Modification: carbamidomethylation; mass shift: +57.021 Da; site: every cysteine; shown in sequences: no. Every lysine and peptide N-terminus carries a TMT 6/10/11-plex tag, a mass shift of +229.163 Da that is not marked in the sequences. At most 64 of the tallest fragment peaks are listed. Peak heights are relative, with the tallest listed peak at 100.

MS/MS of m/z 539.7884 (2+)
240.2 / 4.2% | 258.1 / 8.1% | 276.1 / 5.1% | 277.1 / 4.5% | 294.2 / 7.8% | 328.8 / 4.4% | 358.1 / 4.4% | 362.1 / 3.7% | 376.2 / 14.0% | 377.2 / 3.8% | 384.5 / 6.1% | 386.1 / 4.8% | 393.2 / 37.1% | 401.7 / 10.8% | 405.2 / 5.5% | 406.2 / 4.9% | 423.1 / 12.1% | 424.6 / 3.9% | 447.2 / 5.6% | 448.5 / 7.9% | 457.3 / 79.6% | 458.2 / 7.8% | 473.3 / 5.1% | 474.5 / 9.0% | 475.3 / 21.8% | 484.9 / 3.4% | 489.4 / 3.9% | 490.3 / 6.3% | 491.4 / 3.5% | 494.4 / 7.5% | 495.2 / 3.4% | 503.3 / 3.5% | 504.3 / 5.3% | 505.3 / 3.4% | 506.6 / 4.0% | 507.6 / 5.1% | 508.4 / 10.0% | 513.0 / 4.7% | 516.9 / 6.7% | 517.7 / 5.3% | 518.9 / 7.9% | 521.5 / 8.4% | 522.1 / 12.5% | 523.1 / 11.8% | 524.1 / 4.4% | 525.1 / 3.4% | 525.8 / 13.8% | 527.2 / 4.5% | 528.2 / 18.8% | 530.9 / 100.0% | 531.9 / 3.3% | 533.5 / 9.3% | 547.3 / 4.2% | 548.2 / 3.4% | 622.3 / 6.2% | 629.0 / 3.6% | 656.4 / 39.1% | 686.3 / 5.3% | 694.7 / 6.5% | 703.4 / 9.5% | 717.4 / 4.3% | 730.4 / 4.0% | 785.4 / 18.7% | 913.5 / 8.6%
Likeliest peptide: QVAQEQF, probability 99%
Formula: C45[13C]4H76N11[15N]O15; Calculated mass: 1077.5658 Da; Error: -3.3 ppm; Matched intensity: 48%; Bonds covered: 6 of 6; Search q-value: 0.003; Protein match: ubiquitinyl hydrolase 1 (Usp9x, A0A0G2K2C7); Location: 1335-1341; Species: Rattus norvegicus; Termini: one end was not made by the enzyme
Annotated peaks:
m/z 294.2: y2
m/z 423.1: y3
m/z 622.3: y5
m/z 358.1: b1
m/z 457.3: b2
m/z 528.2: b3
m/z 656.4: b4
m/z 785.4: b5
m/z 913.5: b6
m/z 276.1: y2-H2O
m/z 405.2: y3-H2O
m/z 703.4: y6-H2O
m/z 530.9: precursor-H2O²⁺
m/z 458.2: b2+i

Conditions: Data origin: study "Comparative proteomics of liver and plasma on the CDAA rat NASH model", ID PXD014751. The sample was sourced from Rattus norvegicus. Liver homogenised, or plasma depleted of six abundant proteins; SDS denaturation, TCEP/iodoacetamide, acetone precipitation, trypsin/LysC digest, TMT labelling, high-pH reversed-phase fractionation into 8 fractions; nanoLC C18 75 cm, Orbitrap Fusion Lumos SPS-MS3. The enzyme used for digestion was trypsin. The instrument in this experiment was Orbitrap Fusion Lumos; ions were fragmented by CID. Fragment masses are of low resolution, good to about 0.5 m/z.